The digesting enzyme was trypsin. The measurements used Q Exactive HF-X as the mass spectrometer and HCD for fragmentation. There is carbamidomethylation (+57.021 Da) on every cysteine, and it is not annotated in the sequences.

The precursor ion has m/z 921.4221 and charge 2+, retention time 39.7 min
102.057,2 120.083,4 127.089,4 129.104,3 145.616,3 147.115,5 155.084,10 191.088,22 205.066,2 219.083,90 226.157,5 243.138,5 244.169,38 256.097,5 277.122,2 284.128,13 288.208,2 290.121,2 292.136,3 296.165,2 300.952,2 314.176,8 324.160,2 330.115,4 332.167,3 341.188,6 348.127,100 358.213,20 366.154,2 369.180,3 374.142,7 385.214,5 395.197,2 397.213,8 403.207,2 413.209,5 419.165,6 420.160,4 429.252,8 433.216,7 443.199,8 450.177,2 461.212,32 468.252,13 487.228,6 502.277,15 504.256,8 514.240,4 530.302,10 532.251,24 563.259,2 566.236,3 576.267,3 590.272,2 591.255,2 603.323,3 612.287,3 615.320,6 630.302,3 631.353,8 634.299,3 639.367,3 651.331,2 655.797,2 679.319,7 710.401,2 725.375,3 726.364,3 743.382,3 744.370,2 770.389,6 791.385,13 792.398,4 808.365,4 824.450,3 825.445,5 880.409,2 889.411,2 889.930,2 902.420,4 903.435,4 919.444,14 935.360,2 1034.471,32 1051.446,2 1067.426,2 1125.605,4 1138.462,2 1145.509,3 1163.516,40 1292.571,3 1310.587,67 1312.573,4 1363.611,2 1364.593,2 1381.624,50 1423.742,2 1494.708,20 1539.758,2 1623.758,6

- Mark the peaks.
  y1+ +K 147.12
y2+ +P 244.17
y3+ +N 358.21
y4+ +A 429.25
y5+ +T 530.30
y6+ +T 631.35
y7+ +C 791.39
y8+ +Q 919.44
y9+ +D 1034.47
y10+ +E 1163.52
y11+ +F 1310.59
y11++ 655.80
y12+ +A 1381.62
y13+ +L 1494.71
y14+ +E 1623.76
b2+ +M[+15.9949]A 219.08
b3+ +E 348.13
b4+ +L 461.21
b5+ +A 532.25
b6+ +F 679.32
b7+ +E 808.37
b9+ +DQ 1051.45
y1-H2O+ 129.10
y2-H2O+ 226.16
y3-NH3+ 341.19
y8-NH3+ 902.42
y10-H2O+ 1145.51
y11-H2O+ 1292.57
y12-H2O+ 1363.61
y12-NH3+ 1364.59
b2-CH4SO+ 155.08
b3-CH4SO+ 284.13
b3-H2O+ 330.12
b4-CH4SO+ 397.21
b4-H2O+ 443.20
b5-CH4SO+ 468.25
b5-H2O+ 514.24
b6-CH4SO+ 615.32
b7-CH4SO+ 744.37
a2+ 191.09
a4+ 433.22
a5+ 504.26
a6+ 651.33
EL internal 243.14
FE internal 277.12
AEL-H2O internal 296.17
AEL internal 314.18
AELA internal 385.21
immonium E 102.06
immonium F 120.08

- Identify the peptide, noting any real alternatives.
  {"M[+15.9949]AELAFEDQCTTANPK": 0.99}

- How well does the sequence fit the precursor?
  The theoretical value, m/z 921.4059, yields a relative error of +17.6 ppm.

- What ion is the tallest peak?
  The signal at m/z 348.127 corresponds to b3+, namely the first 3 residues (MAE), charge 1+.

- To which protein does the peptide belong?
  Aldehyde-alcohol dehydrogenase (CKN69_12380, A0A2R8A1J6, Carnobacterium divergens), residues 834 to 849; number of other genes with the same peptide: 1.